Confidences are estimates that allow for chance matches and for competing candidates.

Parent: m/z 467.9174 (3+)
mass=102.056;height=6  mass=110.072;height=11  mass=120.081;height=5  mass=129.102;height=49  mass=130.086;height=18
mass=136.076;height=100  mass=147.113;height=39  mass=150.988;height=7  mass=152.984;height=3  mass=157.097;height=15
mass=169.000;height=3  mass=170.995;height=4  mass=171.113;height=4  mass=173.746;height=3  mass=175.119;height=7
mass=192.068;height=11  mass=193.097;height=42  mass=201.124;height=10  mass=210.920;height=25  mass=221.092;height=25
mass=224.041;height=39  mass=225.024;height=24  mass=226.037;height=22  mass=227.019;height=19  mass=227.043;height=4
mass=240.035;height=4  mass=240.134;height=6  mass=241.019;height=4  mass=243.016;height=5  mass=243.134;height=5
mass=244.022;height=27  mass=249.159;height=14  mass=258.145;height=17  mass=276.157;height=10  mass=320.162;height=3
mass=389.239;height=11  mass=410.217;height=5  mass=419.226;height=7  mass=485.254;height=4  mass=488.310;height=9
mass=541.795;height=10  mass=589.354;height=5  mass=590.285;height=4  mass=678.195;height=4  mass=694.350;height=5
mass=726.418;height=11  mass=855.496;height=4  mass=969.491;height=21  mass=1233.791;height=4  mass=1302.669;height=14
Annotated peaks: 147.113 y_1; 276.157 y_2; 389.239 y_3; 488.310 y_4; 589.354 y_5; 726.418 y_6; 969.491 y_8; 485.254 y_8++; 541.795 y_9++; 1302.669 y_11; 157.097 b_2; 320.162 b_3; 130.086 y_1-NH3; 258.145 y_2-H2O; 419.226 y_7-NH3++; 129.102 a_2; 193.097 internal-GY-CO; 201.124 internal-TV; 221.092 internal-GY; 243.134 internal-LE; 102.056 imm E; 110.072 imm H; 136.076 imm Y
Suggested sequence: VGYLDQHTVLEK
Probability correct: 0.99
PTMs: none; Formula: C63H100N16O20; Theoretical neutral mass: 1400.7300 Da; Precursor mass error: +0.3 ppm; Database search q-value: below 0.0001; Protein's organism: Bacillus subtilis; Measured neutral mass: 1400.730 Da; Order taken from the database: D5-Q6

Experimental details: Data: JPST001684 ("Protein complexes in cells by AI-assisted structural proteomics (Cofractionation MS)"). Sampled organism(s): Bacillus subtilis subsp. subtilis str. 168. Conditions of this sample: strain: 168. Digested with trypsin. Data acquired on Q Exactive.